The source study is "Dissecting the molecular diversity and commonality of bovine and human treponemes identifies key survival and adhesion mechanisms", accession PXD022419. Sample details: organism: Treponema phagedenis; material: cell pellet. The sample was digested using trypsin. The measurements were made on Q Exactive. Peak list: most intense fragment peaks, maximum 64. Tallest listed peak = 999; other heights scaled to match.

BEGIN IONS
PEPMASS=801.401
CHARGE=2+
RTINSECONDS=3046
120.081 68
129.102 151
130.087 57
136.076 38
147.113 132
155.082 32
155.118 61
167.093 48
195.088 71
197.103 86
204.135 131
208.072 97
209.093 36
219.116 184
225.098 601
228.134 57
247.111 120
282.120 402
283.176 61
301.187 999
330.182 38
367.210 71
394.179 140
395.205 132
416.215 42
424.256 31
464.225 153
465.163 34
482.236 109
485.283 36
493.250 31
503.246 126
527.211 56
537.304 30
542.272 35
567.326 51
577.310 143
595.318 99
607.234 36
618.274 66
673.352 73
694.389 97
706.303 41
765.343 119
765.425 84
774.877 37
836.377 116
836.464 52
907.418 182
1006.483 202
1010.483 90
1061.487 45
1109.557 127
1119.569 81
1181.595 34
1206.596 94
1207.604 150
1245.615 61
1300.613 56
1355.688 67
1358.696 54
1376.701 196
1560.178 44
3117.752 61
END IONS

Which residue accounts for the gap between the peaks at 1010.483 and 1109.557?
Between the peaks lies a gap of 99.074, matching valine (V), for which the residue mass is 99.068.

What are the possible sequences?
M[+15.9949]VFVVEQSENYIK (probable, 90%)

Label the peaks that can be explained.
120.08  immonium F
129.10  y1-H2O+
130.09  y1-NH3+
136.08  immonium Y
147.11  y1+
219.12  a2+
247.11  b2+
330.18  b3-CH4SO+
394.18  b3+
493.25  b4+
537.30  y4+
1010.48  y8+
1109.56  y9+
1355.69  y11+
Likely co-fragmented peptide: SHGLSIVAAFDSDPGK, 2+, precursor 800.90. Ions: y2+ 204.14, b2+ 225.10, b3+ 282.12, y3+ 301.19, b4+ 395.21, y4+ 416.22, b5+ 482.24, y5+ 503.25, b6+ 595.32, y6+ 618.27, b7+ 694.39, y7+ 765.34, b8+ 765.43, y8+ 836.38, b9+ 836.46, y9+ 907.42, y10+ 1006.48, y11+ 1119.57, y12+ 1206.60, b13+ 1300.61, y14+ 1376.70